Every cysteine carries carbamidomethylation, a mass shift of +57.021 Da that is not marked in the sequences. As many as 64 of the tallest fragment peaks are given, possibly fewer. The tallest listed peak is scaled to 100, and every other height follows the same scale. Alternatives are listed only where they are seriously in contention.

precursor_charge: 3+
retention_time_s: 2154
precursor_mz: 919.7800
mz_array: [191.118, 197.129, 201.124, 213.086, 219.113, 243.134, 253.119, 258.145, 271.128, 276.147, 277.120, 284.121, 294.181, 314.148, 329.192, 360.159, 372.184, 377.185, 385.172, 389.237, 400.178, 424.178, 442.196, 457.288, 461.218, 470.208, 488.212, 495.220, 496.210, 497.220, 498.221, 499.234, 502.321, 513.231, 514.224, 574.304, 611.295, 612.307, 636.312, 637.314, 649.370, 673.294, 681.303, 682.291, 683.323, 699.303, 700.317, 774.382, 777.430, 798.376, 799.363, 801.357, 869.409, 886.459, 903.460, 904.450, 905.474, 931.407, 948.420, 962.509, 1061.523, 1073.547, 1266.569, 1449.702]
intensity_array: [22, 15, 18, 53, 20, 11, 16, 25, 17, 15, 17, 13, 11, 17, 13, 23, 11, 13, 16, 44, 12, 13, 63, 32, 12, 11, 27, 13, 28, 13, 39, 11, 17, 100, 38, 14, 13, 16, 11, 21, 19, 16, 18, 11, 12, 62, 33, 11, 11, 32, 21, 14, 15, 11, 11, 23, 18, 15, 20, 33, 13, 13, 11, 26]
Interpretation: (+42.01)-VENGAWVAFEYPDFQGQQFILEK (40%) or anything else (60%)
Observed mass: 2756.318 Da
Annotation: 243.134 is a2 | 253.119 is b2-H2O | 258.145 is y2-H2O | 271.128 is b2 | 385.172 is b3 | 389.237 is y3 | 424.178 is b4-H2O | 442.196 is b4 | 488.212 is internal PDFQ | 495.220 is b5-H2O | 496.210 is b5-NH3 | 502.321 is y4 | 513.231 is b5 | 673.294 is internal PDFQGQ | 681.303 is b6-H2O | 682.291 is b6-NH3 | 699.303 is b6 | 798.376 is b7 | 869.409 is b8 | 1073.547 is y9-NH3

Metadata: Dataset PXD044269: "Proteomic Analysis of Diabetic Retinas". The sample comes from Mus musculus. Recorded for this sample: strain: C57BL/6J; material: retina; extract: global proteome (no glycan enrichment). Digestion: trypsin. The instrument was LTQ Orbitrap Velos, and the fragmentation method was HCD.